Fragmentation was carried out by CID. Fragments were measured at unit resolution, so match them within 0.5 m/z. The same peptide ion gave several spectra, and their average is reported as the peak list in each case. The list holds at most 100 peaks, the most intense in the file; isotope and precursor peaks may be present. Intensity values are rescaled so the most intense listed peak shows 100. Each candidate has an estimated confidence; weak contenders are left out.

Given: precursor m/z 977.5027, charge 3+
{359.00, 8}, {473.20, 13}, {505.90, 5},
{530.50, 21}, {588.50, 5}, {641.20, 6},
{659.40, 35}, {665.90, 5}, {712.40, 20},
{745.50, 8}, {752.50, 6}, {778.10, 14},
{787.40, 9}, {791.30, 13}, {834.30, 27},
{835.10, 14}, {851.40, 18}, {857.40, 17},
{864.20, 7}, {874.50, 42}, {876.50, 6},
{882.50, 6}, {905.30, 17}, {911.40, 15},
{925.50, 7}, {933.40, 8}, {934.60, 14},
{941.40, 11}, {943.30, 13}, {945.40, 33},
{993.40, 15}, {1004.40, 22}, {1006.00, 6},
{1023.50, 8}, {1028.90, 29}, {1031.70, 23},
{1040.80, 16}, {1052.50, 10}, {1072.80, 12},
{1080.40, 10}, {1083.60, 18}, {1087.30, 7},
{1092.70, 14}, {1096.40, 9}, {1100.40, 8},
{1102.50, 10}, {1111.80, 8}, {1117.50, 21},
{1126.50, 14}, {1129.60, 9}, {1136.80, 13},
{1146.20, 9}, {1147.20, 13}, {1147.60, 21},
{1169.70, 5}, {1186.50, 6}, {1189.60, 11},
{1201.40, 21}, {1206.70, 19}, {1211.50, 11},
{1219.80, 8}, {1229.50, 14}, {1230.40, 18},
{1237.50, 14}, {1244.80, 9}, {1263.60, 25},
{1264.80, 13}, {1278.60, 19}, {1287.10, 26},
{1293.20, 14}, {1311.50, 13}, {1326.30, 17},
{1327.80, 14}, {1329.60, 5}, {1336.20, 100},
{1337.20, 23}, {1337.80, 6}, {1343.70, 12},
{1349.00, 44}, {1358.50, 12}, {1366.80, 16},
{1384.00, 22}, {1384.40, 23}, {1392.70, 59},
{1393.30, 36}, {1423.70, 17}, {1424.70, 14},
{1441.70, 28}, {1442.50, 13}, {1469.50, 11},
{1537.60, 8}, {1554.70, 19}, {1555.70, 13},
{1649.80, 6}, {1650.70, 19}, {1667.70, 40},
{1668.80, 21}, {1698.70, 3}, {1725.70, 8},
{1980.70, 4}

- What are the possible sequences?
  VVFYENVFQDSILLGNFASQEGNVLK
Reliability: confident
Could also be: none

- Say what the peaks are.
  * 473.20 = y4+ or y9++
* 659.40 = y6+
* 745.50 = y14++
* 752.50 = b6+
* 778.10 = b13++
* 787.40 = y7+
* 851.40 = b7+
* 857.40 = y8-NH3+
* 874.50 = y8+
* 945.40 = y9+
* 993.40 = b17++
* 1028.90 = b18++
* 1031.70 = y19-H2O++
* 1040.80 = y19++
* 1072.80 = b19++
* 1092.70 = y10+
* 1126.50 = b9+
* 1136.80 = b20++
* 1147.20 = y21++
* 1189.60 = y11-NH3+
* 1201.40 = b21++
* 1206.70 = y11+
* 1211.50 = y22++
* 1229.50 = b22++
* 1263.60 = y12+
* 1287.10 = b23++
* 1293.20 = y23++
* 1336.20 = b24++
* 1366.80 = y24++
* 1392.70 = b25++
* 1423.70 = b12-H2O+
* 1441.70 = b12+
* 1442.50 = b12+ 13C
* 1554.70 = b13+
* 1555.70 = b13+ 13C
* 1649.80 = b14-H2O+
* 1667.70 = b14+
* 1668.80 = b14+ 13C

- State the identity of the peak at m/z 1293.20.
  m/z 1293.20 represents y23++, namely the last 23 residues (YENVFQDSILLGNFASQEGNVLK), charge 2+.